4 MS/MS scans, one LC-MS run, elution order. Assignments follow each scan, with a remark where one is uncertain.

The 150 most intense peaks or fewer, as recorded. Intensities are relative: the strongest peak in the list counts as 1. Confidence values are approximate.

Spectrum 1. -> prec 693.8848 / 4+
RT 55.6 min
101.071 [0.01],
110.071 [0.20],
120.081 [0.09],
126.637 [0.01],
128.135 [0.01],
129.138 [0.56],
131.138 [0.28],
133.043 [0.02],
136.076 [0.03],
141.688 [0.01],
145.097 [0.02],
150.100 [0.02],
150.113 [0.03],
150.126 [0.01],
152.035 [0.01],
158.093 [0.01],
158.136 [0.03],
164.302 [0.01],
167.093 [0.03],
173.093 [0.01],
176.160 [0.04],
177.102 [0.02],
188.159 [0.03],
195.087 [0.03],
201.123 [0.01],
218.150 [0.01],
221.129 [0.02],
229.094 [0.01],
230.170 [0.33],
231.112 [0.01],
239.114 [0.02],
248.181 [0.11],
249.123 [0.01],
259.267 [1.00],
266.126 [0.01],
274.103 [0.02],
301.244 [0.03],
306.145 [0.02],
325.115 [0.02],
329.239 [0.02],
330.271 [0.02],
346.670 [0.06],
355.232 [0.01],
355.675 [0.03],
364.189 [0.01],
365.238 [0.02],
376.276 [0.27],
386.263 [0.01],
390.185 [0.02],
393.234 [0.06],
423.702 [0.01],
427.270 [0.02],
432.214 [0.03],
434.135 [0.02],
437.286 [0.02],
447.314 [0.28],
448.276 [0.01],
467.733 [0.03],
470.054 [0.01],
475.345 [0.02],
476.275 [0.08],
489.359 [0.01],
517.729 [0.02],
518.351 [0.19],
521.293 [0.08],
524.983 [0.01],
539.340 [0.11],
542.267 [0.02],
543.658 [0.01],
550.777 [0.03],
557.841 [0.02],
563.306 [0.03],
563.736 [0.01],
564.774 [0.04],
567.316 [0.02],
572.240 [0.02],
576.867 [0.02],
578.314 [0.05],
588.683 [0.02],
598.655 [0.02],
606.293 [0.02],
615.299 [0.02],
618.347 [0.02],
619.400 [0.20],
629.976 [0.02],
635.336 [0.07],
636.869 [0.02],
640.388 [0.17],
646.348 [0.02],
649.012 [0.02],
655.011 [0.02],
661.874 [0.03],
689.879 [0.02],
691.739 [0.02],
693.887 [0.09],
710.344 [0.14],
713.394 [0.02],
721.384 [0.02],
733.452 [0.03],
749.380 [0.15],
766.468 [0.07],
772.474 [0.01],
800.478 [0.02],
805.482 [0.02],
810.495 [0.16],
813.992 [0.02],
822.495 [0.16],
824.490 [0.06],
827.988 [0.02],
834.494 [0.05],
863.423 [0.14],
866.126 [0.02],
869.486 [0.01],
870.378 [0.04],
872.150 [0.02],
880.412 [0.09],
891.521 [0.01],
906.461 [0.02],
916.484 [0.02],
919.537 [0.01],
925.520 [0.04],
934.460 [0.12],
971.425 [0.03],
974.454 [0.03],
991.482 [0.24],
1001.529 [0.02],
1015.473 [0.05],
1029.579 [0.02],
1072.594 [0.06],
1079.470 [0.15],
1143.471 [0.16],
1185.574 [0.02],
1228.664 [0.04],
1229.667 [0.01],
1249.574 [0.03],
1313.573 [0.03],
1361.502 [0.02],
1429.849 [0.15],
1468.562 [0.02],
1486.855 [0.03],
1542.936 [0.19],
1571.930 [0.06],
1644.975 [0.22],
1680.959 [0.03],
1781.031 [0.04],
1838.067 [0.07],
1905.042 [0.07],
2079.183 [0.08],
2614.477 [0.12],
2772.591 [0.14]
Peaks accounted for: 376.276 y1, 539.340 y2, 640.388 y3, 810.495 y5, 925.520 y6, 1072.594 y7, 1429.849 y8, 1542.936 y9, 822.495 y10²⁺, 1781.031 y11, 1838.067 y12, 919.537 y12²⁺, 393.234 b1, 521.293 b2, 578.314 b3, 635.336 b4, 749.380 b5, 863.423 b6, 934.460 b7, 991.482 b8, 564.774 b9²⁺, 615.299 b10²⁺, 567.316 b12³⁺, 974.454 b8-NH3, 606.293 b10-H2O²⁺, 365.238 a1, 721.384 a5, 906.461 a7, 229.094 GGN internal, 266.126 AGH internal, 101.071 imm. Q, 110.071 imm. H, 120.081 imm. F, 136.076 imm. Y, 230.170 cleaved tag, 128.135 reporter, 129.138 reporter, 131.138 reporter
First choice: (tmt)-YQGGNNAGHTIK(tmt)FDGITYK(tmt) selected as M+1 (99%)

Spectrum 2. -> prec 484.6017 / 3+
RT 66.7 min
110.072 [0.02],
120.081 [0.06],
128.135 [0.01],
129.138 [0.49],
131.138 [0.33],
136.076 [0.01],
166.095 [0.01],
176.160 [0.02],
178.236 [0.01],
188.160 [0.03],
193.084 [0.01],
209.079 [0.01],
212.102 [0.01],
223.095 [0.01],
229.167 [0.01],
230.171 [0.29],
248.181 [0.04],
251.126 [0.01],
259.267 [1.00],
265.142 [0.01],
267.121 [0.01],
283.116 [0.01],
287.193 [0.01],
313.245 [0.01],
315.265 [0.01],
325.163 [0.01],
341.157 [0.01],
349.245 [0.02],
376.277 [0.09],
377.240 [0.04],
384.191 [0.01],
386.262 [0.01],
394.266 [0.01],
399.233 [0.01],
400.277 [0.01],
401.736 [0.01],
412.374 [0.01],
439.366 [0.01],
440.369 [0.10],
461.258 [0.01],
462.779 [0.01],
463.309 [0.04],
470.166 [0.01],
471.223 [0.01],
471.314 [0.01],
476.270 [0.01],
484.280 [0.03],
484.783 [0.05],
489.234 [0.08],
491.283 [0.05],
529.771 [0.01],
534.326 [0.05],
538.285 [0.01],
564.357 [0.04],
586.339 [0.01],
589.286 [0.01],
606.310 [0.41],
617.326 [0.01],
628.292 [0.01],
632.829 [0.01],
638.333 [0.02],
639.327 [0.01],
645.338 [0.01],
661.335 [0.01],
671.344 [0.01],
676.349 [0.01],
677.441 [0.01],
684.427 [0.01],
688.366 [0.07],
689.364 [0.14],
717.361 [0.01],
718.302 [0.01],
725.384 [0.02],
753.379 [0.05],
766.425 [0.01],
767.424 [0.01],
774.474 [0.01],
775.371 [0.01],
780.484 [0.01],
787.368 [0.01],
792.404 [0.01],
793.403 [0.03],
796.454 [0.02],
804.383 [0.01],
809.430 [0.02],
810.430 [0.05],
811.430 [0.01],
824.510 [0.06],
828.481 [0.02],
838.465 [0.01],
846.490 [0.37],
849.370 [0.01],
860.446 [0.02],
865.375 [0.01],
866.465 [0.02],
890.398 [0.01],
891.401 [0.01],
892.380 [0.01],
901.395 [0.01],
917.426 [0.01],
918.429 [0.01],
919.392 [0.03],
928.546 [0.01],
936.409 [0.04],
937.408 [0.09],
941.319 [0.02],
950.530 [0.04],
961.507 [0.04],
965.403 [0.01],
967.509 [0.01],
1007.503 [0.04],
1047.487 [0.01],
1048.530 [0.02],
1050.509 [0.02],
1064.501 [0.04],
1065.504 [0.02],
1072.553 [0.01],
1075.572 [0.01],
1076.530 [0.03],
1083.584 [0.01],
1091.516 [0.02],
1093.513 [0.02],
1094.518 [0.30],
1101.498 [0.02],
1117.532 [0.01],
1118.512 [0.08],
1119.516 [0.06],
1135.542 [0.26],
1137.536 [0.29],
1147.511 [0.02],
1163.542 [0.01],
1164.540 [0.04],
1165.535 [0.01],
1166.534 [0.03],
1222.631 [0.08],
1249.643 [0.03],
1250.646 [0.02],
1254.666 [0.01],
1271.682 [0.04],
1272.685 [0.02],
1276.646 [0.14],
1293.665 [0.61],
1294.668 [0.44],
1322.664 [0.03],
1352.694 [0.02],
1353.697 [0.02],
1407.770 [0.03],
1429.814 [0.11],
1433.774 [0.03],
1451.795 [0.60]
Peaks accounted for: 376.277 y1, 463.309 y2, 564.357 y3, 677.441 y4, 824.510 y5, 1075.572 y7, 538.285 y7²⁺, 377.240 b1, 491.283 b2, 628.292 b3, 1076.530 b7, 529.771 y7-NH3²⁺, 349.245 a1, 1048.530 a7, 1451.795 precursor, 120.081 imm. F, 230.171 cleaved tag, 128.135 reporter, 129.138 reporter, 131.138 reporter
First choice: (tmt)-FNDFITSK(tmt) + a sodium ion in place of a proton (+21.982 Da) (site open) (40%)

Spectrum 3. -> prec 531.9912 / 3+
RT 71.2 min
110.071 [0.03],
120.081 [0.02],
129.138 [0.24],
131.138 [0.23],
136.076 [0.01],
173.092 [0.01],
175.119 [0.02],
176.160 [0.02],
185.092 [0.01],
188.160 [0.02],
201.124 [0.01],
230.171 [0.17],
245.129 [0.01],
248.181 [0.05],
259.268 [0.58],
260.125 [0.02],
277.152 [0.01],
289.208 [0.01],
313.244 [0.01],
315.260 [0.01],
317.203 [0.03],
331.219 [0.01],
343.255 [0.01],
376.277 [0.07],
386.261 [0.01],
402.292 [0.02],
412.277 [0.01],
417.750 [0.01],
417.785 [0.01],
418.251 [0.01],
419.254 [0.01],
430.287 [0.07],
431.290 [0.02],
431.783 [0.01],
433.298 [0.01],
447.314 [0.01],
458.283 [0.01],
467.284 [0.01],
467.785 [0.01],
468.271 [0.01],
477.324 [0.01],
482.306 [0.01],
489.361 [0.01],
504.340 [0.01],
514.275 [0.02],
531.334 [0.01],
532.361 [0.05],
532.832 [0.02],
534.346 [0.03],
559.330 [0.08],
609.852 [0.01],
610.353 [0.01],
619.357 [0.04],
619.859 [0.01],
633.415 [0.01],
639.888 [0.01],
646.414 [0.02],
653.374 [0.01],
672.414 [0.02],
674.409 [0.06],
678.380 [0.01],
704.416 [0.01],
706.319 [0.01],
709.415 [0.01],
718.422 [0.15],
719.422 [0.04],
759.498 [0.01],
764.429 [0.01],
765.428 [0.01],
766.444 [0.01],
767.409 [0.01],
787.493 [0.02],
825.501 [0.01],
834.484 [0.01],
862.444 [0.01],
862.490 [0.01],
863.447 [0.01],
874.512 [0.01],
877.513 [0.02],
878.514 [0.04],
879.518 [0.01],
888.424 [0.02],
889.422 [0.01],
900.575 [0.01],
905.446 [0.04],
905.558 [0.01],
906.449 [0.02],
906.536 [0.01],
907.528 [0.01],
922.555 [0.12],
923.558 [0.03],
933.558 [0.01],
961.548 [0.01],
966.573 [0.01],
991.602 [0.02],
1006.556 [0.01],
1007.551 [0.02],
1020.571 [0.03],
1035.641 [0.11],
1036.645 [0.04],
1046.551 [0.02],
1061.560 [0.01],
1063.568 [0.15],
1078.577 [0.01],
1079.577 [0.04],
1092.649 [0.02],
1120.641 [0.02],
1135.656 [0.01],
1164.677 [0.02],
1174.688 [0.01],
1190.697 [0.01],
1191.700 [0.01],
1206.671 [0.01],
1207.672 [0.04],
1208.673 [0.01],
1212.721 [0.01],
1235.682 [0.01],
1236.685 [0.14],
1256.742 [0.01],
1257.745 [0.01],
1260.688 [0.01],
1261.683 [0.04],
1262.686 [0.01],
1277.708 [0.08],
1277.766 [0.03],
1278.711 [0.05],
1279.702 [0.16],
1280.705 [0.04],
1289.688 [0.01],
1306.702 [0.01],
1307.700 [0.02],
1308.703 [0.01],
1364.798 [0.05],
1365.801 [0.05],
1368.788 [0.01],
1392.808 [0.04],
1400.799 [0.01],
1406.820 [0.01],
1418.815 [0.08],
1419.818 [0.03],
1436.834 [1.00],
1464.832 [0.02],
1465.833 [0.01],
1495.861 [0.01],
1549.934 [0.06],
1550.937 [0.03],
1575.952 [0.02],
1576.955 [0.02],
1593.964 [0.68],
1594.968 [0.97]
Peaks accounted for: no assignments
First choice: unknown

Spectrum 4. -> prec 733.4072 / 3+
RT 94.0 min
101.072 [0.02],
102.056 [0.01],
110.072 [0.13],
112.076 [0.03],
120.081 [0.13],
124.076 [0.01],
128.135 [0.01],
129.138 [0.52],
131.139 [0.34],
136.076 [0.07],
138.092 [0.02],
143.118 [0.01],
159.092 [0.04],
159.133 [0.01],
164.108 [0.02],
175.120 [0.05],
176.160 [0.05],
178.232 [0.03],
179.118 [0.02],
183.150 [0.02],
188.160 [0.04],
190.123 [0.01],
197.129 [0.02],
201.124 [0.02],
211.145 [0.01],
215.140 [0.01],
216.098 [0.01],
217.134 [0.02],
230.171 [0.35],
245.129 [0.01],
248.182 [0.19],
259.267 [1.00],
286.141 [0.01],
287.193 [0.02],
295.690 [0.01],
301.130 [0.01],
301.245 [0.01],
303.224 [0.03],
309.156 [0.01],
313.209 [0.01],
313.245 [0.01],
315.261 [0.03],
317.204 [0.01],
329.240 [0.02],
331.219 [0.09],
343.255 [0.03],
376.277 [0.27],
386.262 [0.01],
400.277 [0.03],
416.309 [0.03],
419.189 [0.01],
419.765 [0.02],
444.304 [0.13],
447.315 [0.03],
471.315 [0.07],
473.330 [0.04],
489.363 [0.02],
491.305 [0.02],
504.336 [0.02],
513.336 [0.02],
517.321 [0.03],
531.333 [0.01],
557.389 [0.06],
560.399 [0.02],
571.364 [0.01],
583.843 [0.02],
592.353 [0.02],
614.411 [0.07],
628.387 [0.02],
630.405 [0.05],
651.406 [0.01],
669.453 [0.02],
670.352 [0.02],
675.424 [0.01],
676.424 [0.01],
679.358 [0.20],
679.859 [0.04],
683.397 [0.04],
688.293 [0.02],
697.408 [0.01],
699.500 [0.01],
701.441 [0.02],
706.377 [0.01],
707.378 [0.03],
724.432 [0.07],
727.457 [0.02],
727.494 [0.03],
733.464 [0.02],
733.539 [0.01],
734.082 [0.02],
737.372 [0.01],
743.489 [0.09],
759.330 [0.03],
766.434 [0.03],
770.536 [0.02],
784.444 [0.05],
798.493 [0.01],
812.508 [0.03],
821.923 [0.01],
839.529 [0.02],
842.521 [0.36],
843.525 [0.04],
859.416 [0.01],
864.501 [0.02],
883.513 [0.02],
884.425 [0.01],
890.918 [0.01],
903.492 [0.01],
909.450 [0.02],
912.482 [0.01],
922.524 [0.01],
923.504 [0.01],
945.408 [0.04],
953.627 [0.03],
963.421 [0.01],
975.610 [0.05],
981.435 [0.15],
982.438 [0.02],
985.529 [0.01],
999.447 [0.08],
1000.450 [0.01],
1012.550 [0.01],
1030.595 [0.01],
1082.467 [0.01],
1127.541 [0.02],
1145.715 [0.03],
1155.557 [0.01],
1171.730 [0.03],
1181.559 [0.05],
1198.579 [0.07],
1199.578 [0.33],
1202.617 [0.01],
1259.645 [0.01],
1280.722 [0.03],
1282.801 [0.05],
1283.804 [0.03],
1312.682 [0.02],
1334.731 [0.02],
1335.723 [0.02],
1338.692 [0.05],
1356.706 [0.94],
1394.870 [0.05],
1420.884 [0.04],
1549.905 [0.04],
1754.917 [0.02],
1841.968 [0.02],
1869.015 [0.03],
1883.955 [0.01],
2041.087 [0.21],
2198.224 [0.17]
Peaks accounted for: no assignments
First choice: no confident match

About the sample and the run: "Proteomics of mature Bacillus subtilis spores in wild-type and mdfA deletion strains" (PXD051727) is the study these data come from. Origin (species): Bacillus subtilis PY79. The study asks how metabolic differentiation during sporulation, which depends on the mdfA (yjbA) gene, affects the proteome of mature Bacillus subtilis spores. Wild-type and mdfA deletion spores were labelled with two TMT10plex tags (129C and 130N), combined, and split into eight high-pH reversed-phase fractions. Recorded for this sample: strain: PY79; material: mature spores; extract: high pH reversed-phase peptide fraction; fraction: 6. Peptides were produced with trypsin as the protease. Instrument for these spectra: Orbitrap Fusion.